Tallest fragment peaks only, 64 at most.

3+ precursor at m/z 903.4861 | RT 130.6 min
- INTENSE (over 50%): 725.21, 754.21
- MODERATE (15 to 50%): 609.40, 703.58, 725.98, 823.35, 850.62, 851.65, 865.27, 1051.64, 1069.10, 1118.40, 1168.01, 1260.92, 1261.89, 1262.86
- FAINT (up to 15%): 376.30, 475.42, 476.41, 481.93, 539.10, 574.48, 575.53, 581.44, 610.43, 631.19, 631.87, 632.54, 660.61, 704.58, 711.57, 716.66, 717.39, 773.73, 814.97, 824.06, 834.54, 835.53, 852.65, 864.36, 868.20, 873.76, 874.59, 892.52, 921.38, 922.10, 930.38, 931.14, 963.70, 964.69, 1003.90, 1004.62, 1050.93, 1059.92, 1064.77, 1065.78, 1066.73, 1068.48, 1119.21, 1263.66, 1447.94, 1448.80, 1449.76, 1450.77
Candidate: [TMT6plex]-ANGHPQQNGEGEPVTLFEVVK[TMT6plex]
Match probability: 0.99
Other possibilities: -
Modified residues: a TMT 6/10/11-plex tag on the N-terminus and a TMT 6/10/11-plex tag on K21
Monoisotopic mass: 2707.4335 Da
Precursor mass error: +1.1 ppm
Intensity explained: 44%
Cleavages seen: 15 of 20
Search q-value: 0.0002
Stretches of unproven order: A1-H4, P5-Q6, G9-E10
Assigned peaks: y1 376.30, y2 475.42, y2 isotope 476.41, b7++ 481.93, b8++ 539.10, y3 574.48, y3 isotope 575.53, a4 581.44, b4 609.40, b4 isotope 610.43, y9++ 631.19, b10++ 631.87, b11++ 660.61, y4 703.58, y4 isotope 704.58, b12++ 725.21, b13++ 773.73, b14++ 823.35, b6 834.54, y5 850.62, y14-H2O++ or b15-NH3++ 865.27, b15++ 873.76, b16++ 930.38, y6 963.70, b17++ 1003.90, y17++ 1050.93, y7 1064.77, b18++ 1068.48, y9 1260.92, b12 1448.80

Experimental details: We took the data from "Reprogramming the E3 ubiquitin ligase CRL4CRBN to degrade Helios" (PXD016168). Source species: Homo sapiens. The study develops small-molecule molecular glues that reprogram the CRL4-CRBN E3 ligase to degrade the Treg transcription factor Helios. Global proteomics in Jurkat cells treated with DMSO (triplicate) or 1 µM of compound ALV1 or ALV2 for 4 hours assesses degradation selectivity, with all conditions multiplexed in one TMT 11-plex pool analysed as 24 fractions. The sample: run type: fraction series; strain: Jurkat; material: cells; health: T-cell acute lymphoblastic leukemia cell line; time: 4 hours; tmt channels: vehicle (DMSO) x3, ALV1 1 µM, ALV2 1 µM; fraction: 16. Proteins were digested with trypsin. Instrument: Orbitrap Fusion Lumos, CID. The fragment scans are low resolution (about ±0.5 m/z).